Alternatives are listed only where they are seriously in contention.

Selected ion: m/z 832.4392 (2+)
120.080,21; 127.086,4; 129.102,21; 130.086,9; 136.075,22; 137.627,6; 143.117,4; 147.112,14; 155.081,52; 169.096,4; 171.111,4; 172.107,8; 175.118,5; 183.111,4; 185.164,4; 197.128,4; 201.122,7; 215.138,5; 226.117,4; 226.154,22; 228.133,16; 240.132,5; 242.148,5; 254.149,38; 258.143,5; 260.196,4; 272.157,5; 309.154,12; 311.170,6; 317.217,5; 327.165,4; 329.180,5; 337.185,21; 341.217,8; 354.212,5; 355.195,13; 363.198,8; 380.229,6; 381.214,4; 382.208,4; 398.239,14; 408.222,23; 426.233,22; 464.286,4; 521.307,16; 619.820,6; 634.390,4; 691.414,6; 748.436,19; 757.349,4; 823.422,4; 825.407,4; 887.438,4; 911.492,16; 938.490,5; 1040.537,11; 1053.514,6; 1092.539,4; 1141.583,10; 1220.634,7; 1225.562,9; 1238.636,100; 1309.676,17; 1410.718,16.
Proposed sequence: PGVTAPTEYGGLGFGLK
Conf.: near certain
Mods: none
Calculated mass: 1662.8617 Da
Intensity explained: 82%
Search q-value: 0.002
Observed mass: 1662.864 Da
Fragment ions: 147.112: y1, 260.196: y2, 317.217: y3, 464.286: y4, 521.307: y5, 634.390: y6, 691.414: y7, 748.436: y8, 911.492: y9, 1040.537: y10, 1141.583: y11, 1238.636: y12, 619.820: y12^2, 1309.676: y13, 1410.718: y14, 155.081: b2, 254.149: b3, 355.195: b4, 426.233: b5, 129.102: y1-H2O, 130.086: y1-NH3, 1220.634: y12-H2O, 337.185: b4-H2O, 408.222: b5-H2O, 127.086: a2, 226.154: a3, 398.239: a5, 823.422: prec-H2O^2, 143.117: internal GL-CO, 169.096: internal AP, 171.111: internal GL, 183.111: internal VT-H2O, 201.122: internal VT, 228.133: internal GGL, 240.132: internal GVT-H2O, 258.143: internal GVT, 272.157: internal VTA, 329.180: internal GVTA, 120.080: imm. F, 136.075: imm. Y

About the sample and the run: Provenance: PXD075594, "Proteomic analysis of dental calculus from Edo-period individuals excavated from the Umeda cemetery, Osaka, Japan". Sample conditions: organism: Homo sapiens; material: dental calculus (archaeological). Protease: trypsin. Mass spectrometer: Q Exactive Plus. Fragmentation method: HCD.